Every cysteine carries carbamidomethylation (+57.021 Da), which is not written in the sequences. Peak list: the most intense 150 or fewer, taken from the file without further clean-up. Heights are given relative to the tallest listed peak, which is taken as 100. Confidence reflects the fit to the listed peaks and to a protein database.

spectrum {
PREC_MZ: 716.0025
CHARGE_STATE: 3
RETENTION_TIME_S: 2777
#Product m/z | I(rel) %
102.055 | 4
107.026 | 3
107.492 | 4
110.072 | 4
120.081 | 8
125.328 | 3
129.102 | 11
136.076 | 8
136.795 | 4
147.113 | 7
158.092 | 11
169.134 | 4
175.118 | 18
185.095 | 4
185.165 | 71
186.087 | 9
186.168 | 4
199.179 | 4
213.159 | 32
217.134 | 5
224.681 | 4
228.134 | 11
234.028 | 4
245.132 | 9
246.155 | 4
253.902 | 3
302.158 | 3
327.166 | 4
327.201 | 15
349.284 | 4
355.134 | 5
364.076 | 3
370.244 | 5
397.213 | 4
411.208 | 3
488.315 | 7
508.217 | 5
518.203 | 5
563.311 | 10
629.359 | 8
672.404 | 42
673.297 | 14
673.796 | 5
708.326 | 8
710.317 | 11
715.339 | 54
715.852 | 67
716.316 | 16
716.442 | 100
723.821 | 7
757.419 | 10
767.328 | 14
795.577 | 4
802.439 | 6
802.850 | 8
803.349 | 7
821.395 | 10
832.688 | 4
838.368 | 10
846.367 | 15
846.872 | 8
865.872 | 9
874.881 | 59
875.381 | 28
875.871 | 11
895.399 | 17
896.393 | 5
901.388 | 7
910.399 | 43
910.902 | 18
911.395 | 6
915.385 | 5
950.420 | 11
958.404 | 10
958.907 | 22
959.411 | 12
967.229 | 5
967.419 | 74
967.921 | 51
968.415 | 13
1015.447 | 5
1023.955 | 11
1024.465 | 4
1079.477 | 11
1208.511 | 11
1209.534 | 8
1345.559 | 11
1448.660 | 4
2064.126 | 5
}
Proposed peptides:
1. VLNAGSASTHEEEEETSSLR	99%
PTMs: none | Elemental formula: C86H140N26O38 | Calculated monoisotopic mass: 2144.9822 Da | Explained intensity: 57% | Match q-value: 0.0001 | Precursor neutral mass: 2144.986 Da
Fragment assignments:
* 102.055 = imm E
* 110.072 = imm H
* 158.092 = y1-17
* 175.118 = y1
* 185.165 = a2
* 186.087 = int(NA)
* 186.168 = a2 isotope
* 213.159 = b2
* 228.134 = int(LN)
* 327.201 = b3
* 411.208 = y7^2
* 563.311 = y5
* 673.297 = y11^2
* 673.796 = y11^2 isotope
* 710.317 = p-17^3
* 723.821 = y12^2
* 767.328 = y13^2
* 802.850 = y14^2
* 803.349 = y14^2 isotope
* 821.395 = y7
* 846.367 = y15^2
* 846.872 = y15^2 isotope
* 865.872 = y16-18^2
* 874.881 = y16^2
* 875.381 = y16^2 isotope
* 901.388 = y17-18^2
* 910.399 = y17^2
* 910.902 = y17^2 isotope
* 950.420 = y8
* 958.404 = y18-18^2
* 958.907 = y18-17^2
* 959.411 = y18-17^2 isotope
* 967.419 = y18^2
* 967.921 = y18^2 isotope
* 968.415 = y18^2 2nd isotope
* 1015.447 = y19-17^2
* 1023.955 = y19^2
* 1024.465 = y19^2 isotope
* 1079.477 = y9
* 1208.511 = y10
* 1345.559 = y11

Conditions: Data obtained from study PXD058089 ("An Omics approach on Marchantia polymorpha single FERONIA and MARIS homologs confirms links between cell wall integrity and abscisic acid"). The sample was prepared from Marchantia polymorpha. Sample details: run type: fraction series; material: thallus with rhizoids; pooled conditions: Tak-1, Tak-2, Mpfer-1, Mpmri-1; extract: strong cation exchange fractionation; fraction: SCX fraction 7. Proteins were proteolysed with trypsin. Spectra were acquired by HCD fragmentation; the instrument was Q Exactive Plus.